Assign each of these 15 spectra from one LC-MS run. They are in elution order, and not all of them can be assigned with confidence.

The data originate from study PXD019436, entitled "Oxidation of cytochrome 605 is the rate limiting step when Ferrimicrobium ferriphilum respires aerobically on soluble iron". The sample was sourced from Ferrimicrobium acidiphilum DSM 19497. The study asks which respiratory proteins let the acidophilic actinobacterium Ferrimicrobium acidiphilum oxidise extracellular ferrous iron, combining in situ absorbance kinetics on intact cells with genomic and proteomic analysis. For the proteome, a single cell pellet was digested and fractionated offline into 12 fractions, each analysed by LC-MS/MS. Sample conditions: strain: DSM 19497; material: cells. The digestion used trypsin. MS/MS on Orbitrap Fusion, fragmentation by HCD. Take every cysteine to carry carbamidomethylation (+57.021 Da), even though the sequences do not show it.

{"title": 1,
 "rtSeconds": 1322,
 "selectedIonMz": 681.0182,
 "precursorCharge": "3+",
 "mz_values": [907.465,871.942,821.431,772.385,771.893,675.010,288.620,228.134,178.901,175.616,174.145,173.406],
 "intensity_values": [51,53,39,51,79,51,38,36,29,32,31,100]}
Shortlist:
* NLATVGSTSTSTGTAKSTGTAK - toss-up, 60%
Observed mass: 2040.033 Da
Fragment ions:
228.134,b2
675.010,prec-H2O(3+)
771.893,y17(2+)
821.431,y18(2+)
871.942,y19(2+)
907.465,y20(2+)

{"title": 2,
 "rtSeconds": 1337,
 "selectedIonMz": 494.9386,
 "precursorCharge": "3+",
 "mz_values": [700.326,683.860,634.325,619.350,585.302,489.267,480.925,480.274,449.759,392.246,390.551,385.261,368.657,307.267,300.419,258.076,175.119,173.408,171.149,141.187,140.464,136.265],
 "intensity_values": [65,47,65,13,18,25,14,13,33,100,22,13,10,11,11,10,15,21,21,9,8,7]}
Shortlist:
* VVDRDDLERPLR - very likely, 85%
Modified residues: none | Chemical formula: C62H107N21O21 | Theoretical neutral mass: 1481.7950 Da | Share of listed intensity explained: 75% | Observed mass: 1481.794 Da | Stretches of unproven order: V1-D3, R4-D5, L7-L11
Fragment ions:
171.149,a2
175.119,y1
390.551,y9(3+)
392.246,y6(2+)
449.759,y7(2+)
489.267,prec-NH3(3+)
585.302,b5
634.325,y10-NH3(2+)
683.860,y11-NH3(2+)
700.326,b6

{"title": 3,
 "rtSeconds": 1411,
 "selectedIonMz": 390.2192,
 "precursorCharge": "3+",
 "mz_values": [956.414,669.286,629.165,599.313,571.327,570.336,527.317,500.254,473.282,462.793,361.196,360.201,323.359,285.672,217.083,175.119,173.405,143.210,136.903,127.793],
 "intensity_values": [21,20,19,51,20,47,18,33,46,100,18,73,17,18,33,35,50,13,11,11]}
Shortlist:
* DEVRVPIANR - near certain, 99%
Modified residues: none | Chemical formula: C49H85N17O16 | Theoretical neutral mass: 1167.6360 Da | Share of listed intensity explained: 69% | Observed mass: 1167.636 Da | Stretches of unproven order: V3-R4, A8-N9
Fragment ions:
175.119,y1
217.083,a2
285.672,y5(2+)
360.201,y3
462.793,y8(2+)
473.282,y4
500.254,b4
527.317,y9(2+)
570.336,y5
599.313,b5

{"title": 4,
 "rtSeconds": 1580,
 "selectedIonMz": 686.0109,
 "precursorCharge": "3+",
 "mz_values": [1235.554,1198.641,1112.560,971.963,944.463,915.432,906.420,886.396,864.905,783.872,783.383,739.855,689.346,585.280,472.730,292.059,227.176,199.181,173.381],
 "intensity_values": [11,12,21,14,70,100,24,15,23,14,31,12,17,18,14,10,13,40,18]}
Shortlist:
* ILTYSDKYQPGTGMASAPR - very likely, 90%
Modified residues: none | Chemical formula: C90H142N24O29S | Theoretical neutral mass: 2055.0095 Da | Share of listed intensity explained: 79% | Observed mass: 2055.011 Da | Stretches of unproven order: D6-Q9, P10-T12, G13-R19
Fragment ions:
199.181,a2
227.176,b2
472.730,y10(2+)
689.346,y7
739.855,y14(2+)
783.383,y15(2+)
864.905,y16(2+)
906.420,y17-H2O(2+)
915.432,y17(2+)
944.463,y10
971.963,y18(2+)
1112.560,b9

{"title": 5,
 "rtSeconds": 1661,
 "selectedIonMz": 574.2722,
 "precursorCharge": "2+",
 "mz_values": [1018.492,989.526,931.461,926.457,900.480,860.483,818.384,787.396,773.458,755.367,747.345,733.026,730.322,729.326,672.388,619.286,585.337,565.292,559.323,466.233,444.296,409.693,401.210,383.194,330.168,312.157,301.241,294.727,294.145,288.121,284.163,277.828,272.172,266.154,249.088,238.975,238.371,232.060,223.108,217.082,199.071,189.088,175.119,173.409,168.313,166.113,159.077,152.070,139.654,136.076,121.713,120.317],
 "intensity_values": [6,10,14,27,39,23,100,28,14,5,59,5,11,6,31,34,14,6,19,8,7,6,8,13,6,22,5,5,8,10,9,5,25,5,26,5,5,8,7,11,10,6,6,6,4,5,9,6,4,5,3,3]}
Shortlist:
* ESIAQW(diox)EPR - very likely, 90%
Modified residues: dioxidation on W6 | Chemical formula: C49H74N14O18 | Theoretical neutral mass: 1146.5306 Da | Share of listed intensity explained: 49% | Observed mass: 1146.530 Da | Stretches of unproven order: none
Fragment ions:
175.119,y1
189.088,a2
199.071,b2-H2O
217.082,b2
272.172,y2
312.157,b3-H2O
330.168,b3
383.194,b4-H2O
401.210,b4
409.693,y6(2+)
466.233,y7(2+)
619.286,y4
729.326,b6-H2O
730.322,y5-NH3
747.345,b6
818.384,y6
931.461,y7
1018.492,y8

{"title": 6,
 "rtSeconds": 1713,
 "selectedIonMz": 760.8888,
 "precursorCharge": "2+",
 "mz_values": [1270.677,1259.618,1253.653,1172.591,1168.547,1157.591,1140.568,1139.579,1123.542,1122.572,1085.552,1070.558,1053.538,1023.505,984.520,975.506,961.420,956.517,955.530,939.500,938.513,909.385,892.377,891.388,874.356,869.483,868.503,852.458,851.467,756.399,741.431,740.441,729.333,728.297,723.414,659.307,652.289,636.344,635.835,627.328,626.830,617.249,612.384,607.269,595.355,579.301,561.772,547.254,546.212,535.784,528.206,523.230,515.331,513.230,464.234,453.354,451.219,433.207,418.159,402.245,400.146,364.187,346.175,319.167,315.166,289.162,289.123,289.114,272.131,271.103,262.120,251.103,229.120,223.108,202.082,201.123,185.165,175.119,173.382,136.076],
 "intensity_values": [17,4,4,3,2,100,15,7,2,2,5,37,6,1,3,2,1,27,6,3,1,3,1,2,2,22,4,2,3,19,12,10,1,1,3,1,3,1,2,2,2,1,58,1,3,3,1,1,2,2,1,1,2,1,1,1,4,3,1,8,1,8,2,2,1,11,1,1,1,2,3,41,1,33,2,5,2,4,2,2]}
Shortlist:
* SYISNSQQ(deam)PLLNR - likely, 75%
* SYISNSQ(deam)QPLLNR - long shot, 20%
The site of the modification is ambiguous.
Observed mass: 1519.763 Da
Fragment ions for the leading candidate:
136.076,imm Y
175.119,y1
201.123,IS internal
202.082,SN internal
223.108,a2
251.103,b2
271.103,SNS-H2O internal
289.114,SNS internal
289.162,y2
315.166,ISN internal
346.175,b3-H2O
364.187,b3
402.245,y3
433.207,b4-H2O
451.219,b4
515.331,y4
535.784,y9(2+)
547.254,b5-H2O
579.301,y10(2+)
595.355,y5-NH3
612.384,y5
626.830,y11-H2O(2+)
627.328,y11-NH3(2+)
635.835,y11(2+)
652.289,b6
741.431,y6
852.458,y7-NH3
869.483,y7
891.388,b8-H2O
938.513,y8-H2O
956.517,y8
1053.538,y9-NH3
1070.558,y9
1139.579,y10-H2O
1140.568,y10-NH3
1157.591,y10
1253.653,y11-NH3
1270.677,y11

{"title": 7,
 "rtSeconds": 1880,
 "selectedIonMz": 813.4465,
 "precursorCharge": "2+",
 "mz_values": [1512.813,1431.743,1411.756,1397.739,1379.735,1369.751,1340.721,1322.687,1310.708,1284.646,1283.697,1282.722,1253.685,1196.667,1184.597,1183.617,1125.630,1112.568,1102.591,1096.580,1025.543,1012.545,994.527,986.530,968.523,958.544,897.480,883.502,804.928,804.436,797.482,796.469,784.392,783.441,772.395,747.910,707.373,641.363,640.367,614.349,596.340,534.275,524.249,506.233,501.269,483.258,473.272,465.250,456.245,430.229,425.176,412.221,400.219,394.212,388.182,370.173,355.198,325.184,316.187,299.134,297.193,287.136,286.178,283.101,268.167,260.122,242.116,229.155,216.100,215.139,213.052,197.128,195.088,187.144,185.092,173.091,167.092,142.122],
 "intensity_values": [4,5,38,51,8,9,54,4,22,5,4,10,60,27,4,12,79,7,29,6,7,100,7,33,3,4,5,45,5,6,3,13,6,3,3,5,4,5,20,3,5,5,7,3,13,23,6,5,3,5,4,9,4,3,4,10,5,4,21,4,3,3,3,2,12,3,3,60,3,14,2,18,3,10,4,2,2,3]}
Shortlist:
* LTASGAIESRPGGISPL - near certain, 99%
Modified residues: none | Chemical formula: C70H120N20O24 | Theoretical neutral mass: 1624.8784 Da | Share of listed intensity explained: 80% | Observed mass: 1624.878 Da | Stretches of unproven order: P11-I14, P16-L17
Fragment ions:
173.091,TA internal
185.092,SP internal
187.144,a2
197.128,b2-H2O
215.139,b2
216.100,ASG internal
229.155,y2
242.116,TAS-H2O internal
260.122,TAS internal
268.167,b3-H2O
286.178,b3
287.136,ASGA internal
316.187,y3
355.198,b4-H2O
412.221,b5-H2O
430.229,b5
473.272,a6
483.258,b6-H2O
501.269,b6
596.340,b7-H2O
614.349,b7
640.367,y7
796.469,y8
804.436,prec-H2O(2+)
804.928,prec-NH3(2+)
883.502,y9
968.523,b10-H2O
986.530,b10
994.527,y10-H2O
1012.545,y10
1125.630,y11
1196.667,y12
1253.685,y13
1310.708,b14
1340.721,y14
1369.751,a15
1379.735,b15-H2O
1397.739,b15
1411.756,y15
1512.813,y16

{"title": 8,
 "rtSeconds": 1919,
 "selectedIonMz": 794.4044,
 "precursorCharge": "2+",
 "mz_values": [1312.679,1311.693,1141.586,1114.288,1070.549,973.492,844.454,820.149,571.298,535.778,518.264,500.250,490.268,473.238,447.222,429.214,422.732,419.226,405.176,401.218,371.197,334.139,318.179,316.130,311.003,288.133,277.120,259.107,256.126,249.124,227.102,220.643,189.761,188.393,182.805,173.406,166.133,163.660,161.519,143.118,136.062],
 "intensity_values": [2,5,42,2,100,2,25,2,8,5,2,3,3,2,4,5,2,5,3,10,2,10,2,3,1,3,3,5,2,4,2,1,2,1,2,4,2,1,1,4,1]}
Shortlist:
* EFGIAPEPTTEQLR - very likely, 90%
Modified residues: none | Chemical formula: C70H110N18O24 | Theoretical neutral mass: 1586.7940 Da | Share of listed intensity explained: 81% | Observed mass: 1586.794 Da | Stretches of unproven order: E1-F2, P8-R14
Fragment ions:
227.102,PE internal
249.124,a2
259.107,b2-H2O
277.120,b2
316.130,b3-H2O
318.179,FGI internal
334.139,b3
422.732,y7(2+)
429.214,b4-H2O
447.222,b4
490.268,a5
500.250,b5-H2O
518.264,b5
535.778,y9(2+)
571.298,y10(2+)
844.454,y7
973.492,y8
1070.549,y9
1141.586,y10
1311.693,y12

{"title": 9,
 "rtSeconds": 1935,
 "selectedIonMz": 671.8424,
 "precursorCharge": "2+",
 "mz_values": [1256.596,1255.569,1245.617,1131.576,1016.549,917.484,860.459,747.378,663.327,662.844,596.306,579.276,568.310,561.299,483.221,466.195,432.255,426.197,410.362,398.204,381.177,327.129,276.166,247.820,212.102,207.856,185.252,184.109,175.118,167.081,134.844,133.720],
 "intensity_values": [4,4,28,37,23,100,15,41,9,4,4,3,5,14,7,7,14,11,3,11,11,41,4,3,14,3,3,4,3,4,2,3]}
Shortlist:
* PNDVGLWEGVTR - near certain, 99%
Modified residues: none | Chemical formula: C59H91N17O19 | Theoretical neutral mass: 1341.6677 Da | Share of listed intensity explained: 90% | Observed mass: 1341.670 Da | Stretches of unproven order: G9-V10
Fragment ions:
175.118,y1
184.109,a2
212.102,b2
276.166,y2
327.129,b3
398.204,a4
426.197,b4
432.255,y4
466.195,b5-NH3
483.221,b5
561.299,y5
568.310,a6
579.276,b6-NH3
596.306,b6
663.327,prec-NH3(2+)
747.378,y6
860.459,y7
917.484,y8
1016.549,y9
1131.576,y10
1245.617,y11

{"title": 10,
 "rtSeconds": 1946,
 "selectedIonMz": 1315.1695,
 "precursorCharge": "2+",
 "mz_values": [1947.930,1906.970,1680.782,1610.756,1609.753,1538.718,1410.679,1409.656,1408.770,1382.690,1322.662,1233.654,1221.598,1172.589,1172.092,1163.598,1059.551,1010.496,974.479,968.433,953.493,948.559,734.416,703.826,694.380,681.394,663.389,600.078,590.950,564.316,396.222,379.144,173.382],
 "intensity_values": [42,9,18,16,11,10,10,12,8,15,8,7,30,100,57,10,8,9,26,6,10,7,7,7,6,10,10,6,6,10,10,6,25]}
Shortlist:
* VSVPGGLAPGIAAESTPTGATASTTQMR as its M+1 isotope - very likely, 90%
Modified residues: none | Chemical formula: C110H186N32O40S | Theoretical neutral mass: 2627.3225 Da | Share of listed intensity explained: 69% | Observed mass: 2628.324 Da (M+1 peak) | Stretches of unproven order: V1-V3, P4-A8, P9-I11, P17-R28
Fragment ions:
396.222,PGGLA internal
663.389,b8-H2O
681.394,b8
948.559,b11
974.479,y20(2+)
1172.092,y25(2+)
1172.589,y25(2+) iso1
1221.598,y12
1322.662,y13
1409.656,y14
1538.718,y15
1609.753,y16
1610.756,y16 iso1
1680.782,y17
1947.930,y20

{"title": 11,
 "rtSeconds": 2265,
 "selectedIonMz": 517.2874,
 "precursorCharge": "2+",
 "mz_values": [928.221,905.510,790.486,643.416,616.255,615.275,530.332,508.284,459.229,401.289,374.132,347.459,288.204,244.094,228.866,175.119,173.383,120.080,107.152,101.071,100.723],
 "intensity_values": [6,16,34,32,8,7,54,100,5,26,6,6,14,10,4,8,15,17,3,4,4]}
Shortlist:
* QDFLQ(deam)ILR - near certain, 99%
Modified residues: deamidation on Q5 | Chemical formula: C47H76N12O14 | Theoretical neutral mass: 1032.5604 Da | Share of listed intensity explained: 86% | Observed mass: 1032.560 Da | Stretches of unproven order: none
Fragment ions:
101.071,a1
120.080,imm F
175.119,y1
244.094,b2
288.204,y2
374.132,b3-NH3
401.289,y3
508.284,prec-H2O(2+)
530.332,y4
615.275,b5-H2O
643.416,y5
790.486,y6
905.510,y7

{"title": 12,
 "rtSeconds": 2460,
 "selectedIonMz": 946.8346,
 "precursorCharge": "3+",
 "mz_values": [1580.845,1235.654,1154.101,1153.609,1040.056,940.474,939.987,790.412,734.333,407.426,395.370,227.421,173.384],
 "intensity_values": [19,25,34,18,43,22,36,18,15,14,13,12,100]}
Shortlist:
* AAINYNLSIGNKPVFSN(deam)GDTTVTVTLK - long shot, 30%
* AAINYNLSIGN(deam)KPVFSNGDTTVTVTLK - long shot, 20%
The site of the modification is ambiguous.
Observed mass: 2837.482 Da
Fragment ions for the leading candidate:
790.412,y15(2+)
939.987,y18(2+)
1040.056,y20(2+)
1153.609,y22(2+)
1154.101,y22(2+) iso1

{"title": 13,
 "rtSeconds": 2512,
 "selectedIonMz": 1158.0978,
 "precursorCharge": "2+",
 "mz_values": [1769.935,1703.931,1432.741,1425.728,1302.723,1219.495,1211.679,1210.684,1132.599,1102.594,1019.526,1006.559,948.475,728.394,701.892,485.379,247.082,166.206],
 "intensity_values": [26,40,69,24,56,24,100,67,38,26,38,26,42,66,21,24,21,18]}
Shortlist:
* VDAGIQDALGSGVLAGYPVEDLR - toss-up, 60%
Observed mass: 2314.181 Da
Fragment ions:
728.394,y6
948.475,y8
1132.599,y10
1432.741,y14

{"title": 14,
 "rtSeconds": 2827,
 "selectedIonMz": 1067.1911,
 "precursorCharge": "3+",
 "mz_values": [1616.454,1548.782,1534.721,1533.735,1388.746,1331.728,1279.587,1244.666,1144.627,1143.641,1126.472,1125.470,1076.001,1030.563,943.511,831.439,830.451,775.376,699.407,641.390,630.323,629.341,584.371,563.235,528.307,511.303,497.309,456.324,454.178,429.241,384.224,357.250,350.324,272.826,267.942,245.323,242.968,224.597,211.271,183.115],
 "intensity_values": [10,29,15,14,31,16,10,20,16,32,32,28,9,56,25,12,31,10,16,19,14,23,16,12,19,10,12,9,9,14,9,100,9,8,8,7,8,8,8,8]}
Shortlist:
* LVSEVLSSN(deam)GSTSMASVCGSTLSLMDAGVPIK as its M+1 isotope - very likely, 90%
Modified residues: deamidation on N9 | Chemical formula: C133H228N34O50S3 | Theoretical neutral mass: 3197.5506 Da | Share of listed intensity explained: 61% | Observed mass: 3198.551 Da (M+1 peak) | Stretches of unproven order: L1-E4, S7-V17, S20-T21, A27-G28, P30-K32
Fragment ions:
357.250,y3
429.241,b4
456.324,y4
528.307,b5
584.371,y6
641.390,b6
699.407,y7
830.451,y8
943.511,y9
1030.563,y10
1143.641,y11
1279.587,y26(2+)
1331.728,y13
1388.746,y14
1533.735,b16-H2O
1534.721,b16-NH3
1548.782,y15

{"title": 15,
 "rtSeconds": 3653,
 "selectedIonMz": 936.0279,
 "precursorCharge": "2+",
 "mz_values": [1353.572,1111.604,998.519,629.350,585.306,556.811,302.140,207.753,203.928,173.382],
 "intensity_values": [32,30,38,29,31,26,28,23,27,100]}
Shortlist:
* SALQNAASIAALLLTTEAL - toss-up, 60%
Observed mass: 1870.041 Da
Fragment ions:
585.306,b6
629.350,y6-H2O
998.519,b11
1111.604,b12